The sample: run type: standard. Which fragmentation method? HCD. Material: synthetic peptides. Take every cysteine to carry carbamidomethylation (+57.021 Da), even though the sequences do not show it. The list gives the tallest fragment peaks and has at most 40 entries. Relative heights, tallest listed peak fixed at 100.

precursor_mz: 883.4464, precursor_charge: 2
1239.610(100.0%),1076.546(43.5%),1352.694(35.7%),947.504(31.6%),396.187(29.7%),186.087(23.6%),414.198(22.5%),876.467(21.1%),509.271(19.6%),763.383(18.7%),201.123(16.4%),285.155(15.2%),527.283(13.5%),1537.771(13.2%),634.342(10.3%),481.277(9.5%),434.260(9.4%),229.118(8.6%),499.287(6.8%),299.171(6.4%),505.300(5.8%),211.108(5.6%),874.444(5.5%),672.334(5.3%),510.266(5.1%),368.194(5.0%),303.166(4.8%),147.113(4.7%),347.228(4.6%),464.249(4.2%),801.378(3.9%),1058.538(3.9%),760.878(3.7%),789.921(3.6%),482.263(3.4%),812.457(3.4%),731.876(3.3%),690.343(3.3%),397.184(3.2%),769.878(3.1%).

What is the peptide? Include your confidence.
  EVGQIYEALEEASSIK, probability 0.99

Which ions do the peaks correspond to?
ion	m/z
y1	147.113
int(GQ)	186.087
a2	201.123
b2-H2O	211.108
b2	229.118
int(VGQ)	285.155
int(GQI)	299.171
y3	347.228
b4-H2O	396.187
b4	414.198
y4	434.260
a5	499.287
y5	505.300
b5-H2O	509.271
b5	527.283
y6	634.342
b6-H2O	672.334
b6	690.343
y13-H2O^2	731.876
y14-NH3^2	760.878
y7	763.383
b7-H2O	801.378
precursor-H2O^2	874.444
y8	876.467
y9	947.504
y10-H2O	1058.538
y10	1076.546
y11	1239.610
y12	1352.694
y14	1537.771

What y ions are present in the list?
y1, y3, y4, y5, y6, y7, y8, y9, y10, y11, y12 and y14.

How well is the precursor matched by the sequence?
The error is 0.0 ppm relative to the theoretical m/z of 883.4464.

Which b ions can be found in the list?
b2, b4, b5 and b6.

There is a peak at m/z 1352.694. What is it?
The peak at m/z 1352.694 comes from y12, that is, the last 12 residues (IYEALEEASSIK), charge 1+.